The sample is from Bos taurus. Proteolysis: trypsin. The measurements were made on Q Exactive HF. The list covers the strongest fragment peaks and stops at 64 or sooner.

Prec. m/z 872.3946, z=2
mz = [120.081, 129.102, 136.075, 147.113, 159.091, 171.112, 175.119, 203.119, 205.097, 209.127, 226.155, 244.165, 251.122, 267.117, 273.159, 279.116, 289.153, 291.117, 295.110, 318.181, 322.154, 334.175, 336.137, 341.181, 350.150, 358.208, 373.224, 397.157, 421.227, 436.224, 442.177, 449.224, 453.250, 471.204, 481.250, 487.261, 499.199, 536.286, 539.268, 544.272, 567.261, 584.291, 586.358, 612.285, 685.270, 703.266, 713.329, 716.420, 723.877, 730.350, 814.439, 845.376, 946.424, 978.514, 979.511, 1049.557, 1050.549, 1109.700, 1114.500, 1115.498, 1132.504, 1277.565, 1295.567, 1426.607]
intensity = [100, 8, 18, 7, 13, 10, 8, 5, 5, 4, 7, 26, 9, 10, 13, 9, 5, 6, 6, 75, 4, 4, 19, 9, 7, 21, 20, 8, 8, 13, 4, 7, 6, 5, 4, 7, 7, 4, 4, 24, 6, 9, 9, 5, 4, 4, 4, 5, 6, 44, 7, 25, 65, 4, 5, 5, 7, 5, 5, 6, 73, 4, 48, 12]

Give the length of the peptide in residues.
The peptide has 14 residues.

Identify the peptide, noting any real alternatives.
LGFMYWTDWGENPK (near certain, 99%)

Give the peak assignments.
imm. F	120.081
y1-H2O	129.102
imm. Y	136.075
y1	147.113
imm. W	159.091
b2	171.112
GF internal	205.097
y2-H2O	226.155
y2	244.165
FM-CO internal	251.122
MY-CO internal	267.117
FM internal	279.116
MY internal	295.110
b3	318.181
YW-CO internal	322.154
GFM internal	336.137
y3-NH3	341.181
YW internal	350.150
y3	358.208
a4	421.227
FMY internal	442.177
b4	449.224
GFMY internal	499.199
y5	544.272
a5	584.291
b5	612.285
y6-NH3	713.329
y6	730.350
y7	845.376
y8	946.424
y9-H2O	1114.500
y9-H2O 13C	1115.498
y9	1132.504
y10-H2O	1277.565
y10	1295.567
y11	1426.607

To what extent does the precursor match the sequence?
The error is -0.9 ppm relative to the theoretical m/z of 872.3954.

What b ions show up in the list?
b2, b3, b4 and b5.

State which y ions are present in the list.
y1, y2, y3, y5, y6, y7, y8, y9, y10 and y11.

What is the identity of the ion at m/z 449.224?
The ion at m/z 449.224 is b4, corresponding to the first 4 residues (LGFM), charge 1+.